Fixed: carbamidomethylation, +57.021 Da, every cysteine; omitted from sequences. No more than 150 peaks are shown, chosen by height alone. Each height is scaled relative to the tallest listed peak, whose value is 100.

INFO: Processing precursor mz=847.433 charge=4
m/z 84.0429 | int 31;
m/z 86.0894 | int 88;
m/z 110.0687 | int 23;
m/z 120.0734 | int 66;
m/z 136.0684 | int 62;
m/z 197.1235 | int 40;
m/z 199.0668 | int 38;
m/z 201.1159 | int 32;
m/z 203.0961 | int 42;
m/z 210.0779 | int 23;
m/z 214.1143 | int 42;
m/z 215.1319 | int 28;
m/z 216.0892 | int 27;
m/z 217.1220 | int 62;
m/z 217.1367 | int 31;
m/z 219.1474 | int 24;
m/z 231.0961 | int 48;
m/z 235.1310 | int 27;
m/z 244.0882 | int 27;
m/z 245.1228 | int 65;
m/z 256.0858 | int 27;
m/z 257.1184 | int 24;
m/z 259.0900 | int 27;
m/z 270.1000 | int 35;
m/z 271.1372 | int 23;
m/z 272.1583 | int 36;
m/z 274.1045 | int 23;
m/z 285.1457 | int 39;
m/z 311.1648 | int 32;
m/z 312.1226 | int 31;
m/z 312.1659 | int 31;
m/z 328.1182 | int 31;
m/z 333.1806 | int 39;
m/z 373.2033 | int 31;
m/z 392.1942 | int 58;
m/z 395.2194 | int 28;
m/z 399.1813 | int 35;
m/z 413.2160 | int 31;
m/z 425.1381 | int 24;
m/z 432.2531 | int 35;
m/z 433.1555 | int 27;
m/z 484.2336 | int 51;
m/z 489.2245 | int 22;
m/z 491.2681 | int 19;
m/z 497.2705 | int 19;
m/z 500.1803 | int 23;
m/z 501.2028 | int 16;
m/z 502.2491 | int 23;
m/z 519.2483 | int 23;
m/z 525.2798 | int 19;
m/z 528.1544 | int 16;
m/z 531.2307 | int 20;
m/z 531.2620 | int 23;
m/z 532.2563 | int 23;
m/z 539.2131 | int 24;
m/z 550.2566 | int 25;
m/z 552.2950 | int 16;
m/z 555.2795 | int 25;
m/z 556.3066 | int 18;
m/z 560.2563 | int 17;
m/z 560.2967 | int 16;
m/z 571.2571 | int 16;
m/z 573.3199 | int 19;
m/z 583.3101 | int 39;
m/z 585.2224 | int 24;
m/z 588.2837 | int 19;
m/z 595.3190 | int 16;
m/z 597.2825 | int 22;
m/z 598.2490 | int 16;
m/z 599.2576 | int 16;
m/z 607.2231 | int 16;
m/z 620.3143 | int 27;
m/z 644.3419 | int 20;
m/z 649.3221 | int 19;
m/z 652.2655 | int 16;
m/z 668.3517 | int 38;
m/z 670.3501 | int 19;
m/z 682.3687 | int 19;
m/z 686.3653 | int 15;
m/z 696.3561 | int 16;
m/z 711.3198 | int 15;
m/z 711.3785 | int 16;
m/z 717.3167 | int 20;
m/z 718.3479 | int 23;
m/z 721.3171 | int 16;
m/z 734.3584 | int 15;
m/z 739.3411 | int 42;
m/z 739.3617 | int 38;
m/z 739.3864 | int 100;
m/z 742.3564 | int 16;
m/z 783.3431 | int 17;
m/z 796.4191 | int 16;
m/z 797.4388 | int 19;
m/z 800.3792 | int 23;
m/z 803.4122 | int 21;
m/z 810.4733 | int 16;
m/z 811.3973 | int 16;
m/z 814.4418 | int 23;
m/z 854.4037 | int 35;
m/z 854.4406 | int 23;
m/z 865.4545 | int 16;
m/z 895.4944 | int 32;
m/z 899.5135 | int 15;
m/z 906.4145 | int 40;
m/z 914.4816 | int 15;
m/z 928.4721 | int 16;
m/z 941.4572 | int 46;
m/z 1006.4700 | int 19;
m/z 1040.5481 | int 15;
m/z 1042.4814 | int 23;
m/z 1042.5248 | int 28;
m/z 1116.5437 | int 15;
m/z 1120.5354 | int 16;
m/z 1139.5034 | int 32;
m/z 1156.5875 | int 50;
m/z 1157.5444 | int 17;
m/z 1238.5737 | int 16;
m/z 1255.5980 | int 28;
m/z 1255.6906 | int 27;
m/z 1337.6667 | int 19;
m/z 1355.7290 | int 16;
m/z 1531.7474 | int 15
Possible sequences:
1. TETGLVVNVPFFVNEGDTLVVNTSDGSYVSRA (confidence 90%)
Mods: none; Molecular formula: C149H232N38O52; Cleavages seen: 9 of 31; Protein: Elongation factor P (efp, P49778); Order not shown by the fragments: T1-E2, T3-L5, V6-N8, V9-V20, V21-N22, T23-S24, G26-S27, V29-A32
Marked peaks:
y4 432.2531
y5 595.3190
y7 739.3617
y8 854.4037
y10 1042.4814
y12 1255.5980
b2 231.0961
b5 502.2491
b8 814.4418
y11-NH3 1139.5034
y12-NH3 1238.5737
b5-H2O 484.2336
b6-H2O 583.3101
b7-H2O 682.3687
b8-H2O 796.4191
b9-H2O 895.4944
Imm-E-H2O 84.0429

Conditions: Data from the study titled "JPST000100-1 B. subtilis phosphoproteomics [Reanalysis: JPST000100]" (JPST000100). Biological source: Bacillus subtilis. Sample details: extract: phosphopeptide enrichment. Digest: trypsin. Source instrument: TripleTOF 5600.